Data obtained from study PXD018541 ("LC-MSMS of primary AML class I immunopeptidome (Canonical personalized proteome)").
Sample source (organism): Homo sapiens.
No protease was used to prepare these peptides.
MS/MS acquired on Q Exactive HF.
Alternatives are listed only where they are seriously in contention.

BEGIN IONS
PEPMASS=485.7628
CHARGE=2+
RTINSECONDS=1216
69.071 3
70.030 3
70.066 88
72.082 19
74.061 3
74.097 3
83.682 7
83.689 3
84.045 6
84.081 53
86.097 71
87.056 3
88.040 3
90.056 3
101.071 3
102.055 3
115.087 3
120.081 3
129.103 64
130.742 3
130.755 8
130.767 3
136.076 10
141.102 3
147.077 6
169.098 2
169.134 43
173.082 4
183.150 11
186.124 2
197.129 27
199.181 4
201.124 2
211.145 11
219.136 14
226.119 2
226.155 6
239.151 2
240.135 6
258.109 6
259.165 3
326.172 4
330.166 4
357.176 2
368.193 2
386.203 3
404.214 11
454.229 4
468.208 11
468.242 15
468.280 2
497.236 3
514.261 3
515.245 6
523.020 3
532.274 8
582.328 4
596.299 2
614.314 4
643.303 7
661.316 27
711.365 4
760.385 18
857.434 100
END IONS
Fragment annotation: 70.066 [imm(P)], 72.082 [imm(V)], 84.045 [imm(E-H2O)], 84.081 [imm(K-NH3)], 86.097 [imm(L/I)], 90.056 [y1], 101.071 [imm(Q)], 102.055 [imm(E)], 147.077 [y2], 169.134 [internal PV-CO], 183.150 [a2], 197.129 [internal PV], 211.145 [b2], 258.109 [y3-H2O], 326.172 [internal PVE], 357.176 [internal VEQ], 386.203 [y4-H2O], 404.214 [y4], 454.229 [internal PVEQ], 514.261 [y5-H2O], 515.245 [y5-NH3], 532.274 [y5], 582.328 [internal PVEQK], 643.303 [y6-H2O], 661.316 [y6], 711.365 [internal PVEQKE], 760.385 [y7], 857.434 [y8]
First choice: IPVEQKEGA
ID confidence: almost certain
Molecular formula: C42H71N11O15
Calculated monoisotopic mass: 969.5131 Da
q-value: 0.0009
Species: Homo sapiens
Order taken from the database: K6-E7